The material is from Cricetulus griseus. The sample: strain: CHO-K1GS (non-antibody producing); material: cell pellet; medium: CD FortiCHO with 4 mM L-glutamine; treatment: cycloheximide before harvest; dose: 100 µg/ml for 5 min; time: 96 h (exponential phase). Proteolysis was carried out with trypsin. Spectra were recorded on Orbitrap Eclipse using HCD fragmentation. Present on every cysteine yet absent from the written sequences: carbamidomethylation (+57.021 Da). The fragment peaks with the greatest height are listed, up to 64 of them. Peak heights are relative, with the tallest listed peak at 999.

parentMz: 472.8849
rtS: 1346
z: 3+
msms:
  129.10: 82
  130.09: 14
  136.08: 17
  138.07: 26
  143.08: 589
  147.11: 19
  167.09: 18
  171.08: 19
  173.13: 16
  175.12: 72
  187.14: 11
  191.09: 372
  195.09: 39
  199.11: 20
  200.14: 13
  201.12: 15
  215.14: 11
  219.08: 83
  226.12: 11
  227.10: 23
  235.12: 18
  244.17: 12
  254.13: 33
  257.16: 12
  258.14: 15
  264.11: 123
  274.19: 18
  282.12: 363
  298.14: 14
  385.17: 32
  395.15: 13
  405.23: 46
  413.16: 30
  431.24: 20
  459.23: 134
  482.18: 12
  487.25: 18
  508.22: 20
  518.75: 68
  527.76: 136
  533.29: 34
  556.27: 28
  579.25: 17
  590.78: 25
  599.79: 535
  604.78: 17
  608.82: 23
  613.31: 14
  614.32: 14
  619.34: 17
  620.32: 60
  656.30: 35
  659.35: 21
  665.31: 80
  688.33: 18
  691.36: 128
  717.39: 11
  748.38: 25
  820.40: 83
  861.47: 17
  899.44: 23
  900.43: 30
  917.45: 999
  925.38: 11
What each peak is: 167.09 (int GH-CO) | 175.12 (y1) | 191.09 (a2) | 195.09 (int GH) | 199.11 (int PE-CO) | 219.08 (b2) | 227.10 (int PE) | 235.12 (int HP) | 257.16 (y2-NH3) | 264.11 (int SGH-H2O) | 274.19 (y2) | 282.12 (int SGH) | 298.14 (int PEA) | 405.23 (y3) | 413.16 (int MSGH) | 459.23 (y8++) | 482.18 (b5-H2O) | 518.75 (y9-H2O++) | 527.76 (y9++) | 533.29 (y4) | 556.27 (y10++) | 590.78 (y11-H2O++) | 599.79 (y11++) | 620.32 (y5) | 656.30 (y12-H2O++) | 665.31 (y12++) | 691.36 (y6) | 820.40 (y7) | 899.44 (y8-H2O) | 900.43 (y8-NH3) | 917.45 (y8)
Potential peptides: {"SMSGHPEASQMVR": 0.99}
Chemical formula: C56H93N19O20S2
Calculated monoisotopic mass: 1415.6286 Da
Cleavages seen: 12 of 12
Observed mass: 1415.633 Da